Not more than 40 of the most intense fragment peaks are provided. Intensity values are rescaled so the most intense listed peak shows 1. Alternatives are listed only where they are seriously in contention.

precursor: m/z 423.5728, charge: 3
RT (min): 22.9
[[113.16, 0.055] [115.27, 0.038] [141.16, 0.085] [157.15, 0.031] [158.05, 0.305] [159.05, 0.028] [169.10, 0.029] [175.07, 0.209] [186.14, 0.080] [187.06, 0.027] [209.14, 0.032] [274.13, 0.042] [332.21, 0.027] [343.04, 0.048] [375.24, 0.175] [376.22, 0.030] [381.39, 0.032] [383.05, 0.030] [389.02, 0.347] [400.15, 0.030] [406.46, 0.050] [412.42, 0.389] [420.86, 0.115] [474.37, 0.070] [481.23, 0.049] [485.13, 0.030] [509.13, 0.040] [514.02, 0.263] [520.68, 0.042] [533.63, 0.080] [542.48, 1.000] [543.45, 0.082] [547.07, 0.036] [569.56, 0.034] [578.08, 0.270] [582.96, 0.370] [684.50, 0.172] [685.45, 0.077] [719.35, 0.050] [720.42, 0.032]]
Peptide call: NAGGERPLVTVR (firm)
Modifications: none | Elemental formula: C53H93N19O17 | Explained intensity: 58% | Backbone bonds with an ion: 9 of 11 | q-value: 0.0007 | Neutral mass: 1267.697 Da | Residues the ladder does not order: G4-E5, P7-L8
What each peak is:
y1	175.07
y2	274.13
y3	375.24
y4	474.37
y6	684.50
y7^2+	420.86
y9^2+	514.02
y10^2+	542.48
y11^2+	578.08
b2	186.14
y1-H2O	157.15
b2-NH3	169.10
a2	158.05
y3 13C	376.22
y6 13C	685.45

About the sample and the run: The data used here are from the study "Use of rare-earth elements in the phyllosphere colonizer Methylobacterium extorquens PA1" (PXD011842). The sample was prepared from Methylorubrum extorquens PA1. Conditions of this sample: strain: PA1; material: bacterial cells; setting: in planta (Arabidopsis thaliana phyllosphere). Proteolysis: trypsin. Instrument: Orbitrap Fusion, HCD. The fragment scans are low resolution (about ±0.5 m/z).